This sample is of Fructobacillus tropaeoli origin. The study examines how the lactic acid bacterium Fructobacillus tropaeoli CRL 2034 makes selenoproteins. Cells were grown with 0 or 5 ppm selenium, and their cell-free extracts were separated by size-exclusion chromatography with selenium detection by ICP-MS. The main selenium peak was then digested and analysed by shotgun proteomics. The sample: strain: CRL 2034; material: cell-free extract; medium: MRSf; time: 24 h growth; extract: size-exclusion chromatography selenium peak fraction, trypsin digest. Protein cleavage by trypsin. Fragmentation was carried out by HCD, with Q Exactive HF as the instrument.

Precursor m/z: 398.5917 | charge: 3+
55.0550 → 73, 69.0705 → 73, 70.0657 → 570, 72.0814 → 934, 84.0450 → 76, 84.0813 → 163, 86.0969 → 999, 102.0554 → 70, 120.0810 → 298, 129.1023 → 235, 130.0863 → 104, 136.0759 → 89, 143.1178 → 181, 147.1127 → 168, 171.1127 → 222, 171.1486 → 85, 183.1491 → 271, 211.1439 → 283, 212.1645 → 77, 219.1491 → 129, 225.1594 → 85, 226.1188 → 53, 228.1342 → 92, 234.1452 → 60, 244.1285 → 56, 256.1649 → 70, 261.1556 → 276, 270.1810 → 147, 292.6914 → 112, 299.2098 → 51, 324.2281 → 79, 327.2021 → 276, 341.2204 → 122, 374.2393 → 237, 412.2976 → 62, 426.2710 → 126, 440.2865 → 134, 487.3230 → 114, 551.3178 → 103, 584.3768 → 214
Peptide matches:
- VAVVGIAPIINK, 99%
Modifications: none
Formula: C56H100N14O14
Explained intensity: 80%
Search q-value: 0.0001
Observed mass: 1192.753 Da
Stretches of unproven order: V1-A2, V4-G5, I6-A7
Ion assignments:
| m/z | ion |
|---|---|
| 70.07 | imm. P |
| 72.08 | imm. V |
| 84.08 | imm. K-NH3 |
| 86.10 | imm. L/I |
| 129.10 | y(1)-H2O |
| 130.09 | y(1)-NH3 |
| 143.12 | a(2) |
| 147.11 | y(1) |
| 171.11 | b(2) |
| 183.15 | internal PI-CO |
| 211.14 | internal PI |
| 228.13 | internal IN |
| 244.13 | y(2)-NH3 |
| 256.16 | internal VVG |
| 261.16 | y(2) |
| 270.18 | b(3) |
| 292.69 | y(5)^2 |
| 324.23 | internal PII |
| 327.20 | internal AVVG |
| 341.22 | internal IIN |
| 374.24 | y(3) |
| 426.27 | b(5) |
| 487.32 | y(4) |
| 584.38 | y(5) |